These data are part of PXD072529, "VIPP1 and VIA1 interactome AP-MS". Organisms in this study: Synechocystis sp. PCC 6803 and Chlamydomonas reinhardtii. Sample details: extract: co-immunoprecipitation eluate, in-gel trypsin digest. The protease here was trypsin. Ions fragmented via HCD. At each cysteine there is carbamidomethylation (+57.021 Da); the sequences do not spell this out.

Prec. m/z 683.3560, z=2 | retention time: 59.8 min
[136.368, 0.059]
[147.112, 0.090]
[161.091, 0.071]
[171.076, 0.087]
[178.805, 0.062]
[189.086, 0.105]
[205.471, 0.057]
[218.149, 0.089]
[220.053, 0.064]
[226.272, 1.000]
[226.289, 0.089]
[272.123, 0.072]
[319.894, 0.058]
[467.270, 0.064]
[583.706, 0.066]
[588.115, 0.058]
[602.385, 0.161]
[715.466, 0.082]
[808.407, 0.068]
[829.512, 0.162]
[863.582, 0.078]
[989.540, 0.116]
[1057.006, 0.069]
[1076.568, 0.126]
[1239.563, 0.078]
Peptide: STTSCNISIALAK, probability 99%
PTMs: only the fixed ones | Calculated mass: 1364.6970 Da | Protein: Light-independent protochlorophyllide reductase iron-sulfur ATP-binding protein (chlL, A0A218N8E8) | Position in protein: 14-26 | Organism: Chlamydomonas reinhardtii | Residues the ladder does not order: S1-T2, S8-L11
Peak identities:
  147.112 y1
  218.149 y2
  602.385 y6
  715.466 y7
  829.512 y8
  989.540 y9
  1076.568 y10
  189.086 b2
  171.076 b2-H2O
  272.123 b3-H2O
  161.091 a2